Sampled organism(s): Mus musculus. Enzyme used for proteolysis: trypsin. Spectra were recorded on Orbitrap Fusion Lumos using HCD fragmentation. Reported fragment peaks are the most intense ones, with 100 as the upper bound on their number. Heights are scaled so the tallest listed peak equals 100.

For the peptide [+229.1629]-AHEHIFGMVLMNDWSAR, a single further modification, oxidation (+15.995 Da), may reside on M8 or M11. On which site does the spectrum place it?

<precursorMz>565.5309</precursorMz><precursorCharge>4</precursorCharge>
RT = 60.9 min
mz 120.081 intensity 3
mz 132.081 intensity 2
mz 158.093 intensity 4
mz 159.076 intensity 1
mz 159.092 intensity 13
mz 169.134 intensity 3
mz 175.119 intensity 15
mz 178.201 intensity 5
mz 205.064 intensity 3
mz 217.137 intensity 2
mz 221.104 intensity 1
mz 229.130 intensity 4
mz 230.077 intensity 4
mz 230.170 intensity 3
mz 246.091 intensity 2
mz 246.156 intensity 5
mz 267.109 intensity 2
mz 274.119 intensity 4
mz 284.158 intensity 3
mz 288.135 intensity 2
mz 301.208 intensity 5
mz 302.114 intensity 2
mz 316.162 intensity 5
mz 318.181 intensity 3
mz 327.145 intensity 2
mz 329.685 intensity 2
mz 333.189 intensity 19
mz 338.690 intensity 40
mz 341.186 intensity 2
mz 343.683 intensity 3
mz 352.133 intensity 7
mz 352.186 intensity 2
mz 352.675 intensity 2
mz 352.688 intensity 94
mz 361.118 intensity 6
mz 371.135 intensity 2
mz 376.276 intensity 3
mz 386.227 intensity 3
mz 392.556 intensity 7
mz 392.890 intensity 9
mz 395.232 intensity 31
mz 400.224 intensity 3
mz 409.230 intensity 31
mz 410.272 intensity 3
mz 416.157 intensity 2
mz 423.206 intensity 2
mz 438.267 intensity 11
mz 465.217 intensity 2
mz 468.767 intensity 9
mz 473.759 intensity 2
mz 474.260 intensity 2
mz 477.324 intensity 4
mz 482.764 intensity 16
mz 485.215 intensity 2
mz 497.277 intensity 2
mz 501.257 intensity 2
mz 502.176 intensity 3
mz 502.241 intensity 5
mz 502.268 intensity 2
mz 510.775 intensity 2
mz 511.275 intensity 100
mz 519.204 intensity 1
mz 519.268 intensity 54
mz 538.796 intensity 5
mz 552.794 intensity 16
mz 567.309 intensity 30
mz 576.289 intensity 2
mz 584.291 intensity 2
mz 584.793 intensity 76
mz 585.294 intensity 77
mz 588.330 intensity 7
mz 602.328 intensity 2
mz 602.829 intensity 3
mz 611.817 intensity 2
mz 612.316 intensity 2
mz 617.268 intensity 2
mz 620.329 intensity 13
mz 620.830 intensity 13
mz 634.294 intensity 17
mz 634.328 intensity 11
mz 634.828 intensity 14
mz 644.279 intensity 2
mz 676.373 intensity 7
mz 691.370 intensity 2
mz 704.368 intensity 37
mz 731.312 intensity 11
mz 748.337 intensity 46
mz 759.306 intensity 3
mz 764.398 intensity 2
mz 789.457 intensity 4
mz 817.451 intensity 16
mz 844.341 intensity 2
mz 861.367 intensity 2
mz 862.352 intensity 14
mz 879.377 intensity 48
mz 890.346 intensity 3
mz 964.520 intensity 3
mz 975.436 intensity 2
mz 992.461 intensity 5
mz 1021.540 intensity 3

Checked against b8++ at 584.793, b9++ at 634.328 and y7+ at 879.377: M8 fits, no fit for M11. The site of modification is M8; the peptide is [+229.1629]-AHEHIFGM[+15.9949]VLMNDWSAR.

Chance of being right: 99%
Peak annotations: 175.119 y1+, 246.156 y2+, 333.189 y3+, 519.268 y4+, 634.294 y5+, 748.337 y6+, 879.377 y7+, 992.461 y8+, 301.208 b1+, 438.267 b2+, 567.309 b3+, 284.158 b3++, 704.368 b4+, 352.688 b4++, 817.451 b5+, 409.230 b5++, 964.520 b6+, 482.764 b6++, 1021.540 b7+, 511.275 b7++, 341.186 b7+++, 584.793 b8++, 634.328 b9++, 158.093 y1-NH3+, 229.130 y2-NH3+, 316.162 y3-NH3+, 501.257 y4-H2O+, 502.241 y4-NH3+, 617.268 y5-NH3+, 731.312 y6-NH3+, 861.367 y7-H2O+, 862.352 y7-NH3+, 975.436 y8-NH3+, 343.683 b4-H2O++, 400.224 b5-H2O++, 473.759 b6-H2O++, 502.268 b7-H2O++, 410.272 a2+, 676.373 a4+, 789.457 a5+, 159.076 internal SA, 205.064 internal GM[+15.9949], 230.077 internal ND, 246.091 internal MN, 267.109 internal HE, 274.119 internal WS, 302.114 internal DW, 318.181 internal IFG, 352.133 internal FGM[+15.9949], 361.118 internal MND, 416.157 internal NDW, 465.217 internal IFGM[+15.9949], 120.081 immonium F, 159.092 immonium W, 230.170 cleaved tag, 474.260 b6-H2O++ isotope, 585.294 b8++ isotope, 634.828 b9++ isotope